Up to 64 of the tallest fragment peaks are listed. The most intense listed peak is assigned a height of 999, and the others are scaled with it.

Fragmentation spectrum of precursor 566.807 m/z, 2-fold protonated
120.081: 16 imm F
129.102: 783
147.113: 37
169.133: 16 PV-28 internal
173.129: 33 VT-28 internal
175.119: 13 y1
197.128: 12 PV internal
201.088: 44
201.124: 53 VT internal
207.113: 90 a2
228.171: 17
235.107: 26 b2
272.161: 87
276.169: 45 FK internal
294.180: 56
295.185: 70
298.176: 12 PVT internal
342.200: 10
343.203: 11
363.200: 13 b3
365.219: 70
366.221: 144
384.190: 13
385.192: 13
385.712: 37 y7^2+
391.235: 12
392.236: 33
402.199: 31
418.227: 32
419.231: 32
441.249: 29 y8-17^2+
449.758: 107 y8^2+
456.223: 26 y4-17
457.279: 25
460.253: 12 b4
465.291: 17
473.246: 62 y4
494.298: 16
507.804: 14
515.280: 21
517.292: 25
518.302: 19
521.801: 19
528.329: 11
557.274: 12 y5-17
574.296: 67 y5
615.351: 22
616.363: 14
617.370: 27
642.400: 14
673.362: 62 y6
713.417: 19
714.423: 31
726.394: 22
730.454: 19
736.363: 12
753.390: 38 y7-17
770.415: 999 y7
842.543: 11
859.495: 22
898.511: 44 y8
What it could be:
- SFKPVTPSNR, 99%
Share of listed intensity explained: 49%
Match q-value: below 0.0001
Protein: Large ribosomal subunit protein uL2 (rplB, B2UMT7)
Residues: 5-14
Observed mass: 1131.599 Da
Likely also present: SGKEIVVKAEA (2+, m/z 565.83): b4 at 402.20, y4 at 418.23, b5 at 515.28, y6 at 616.36, b7 at 713.42

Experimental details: The analysed material came from Akkermansia muciniphila ATCC BAA-835. Conditions of this sample: strain: MucT (ATCC BAA-835); material: cells; medium: basal medium; treatment: vehicle control; time: 21 h. Proteins were proteolysed with trypsin. Setup: Orbitrap Exploris 480, HCD.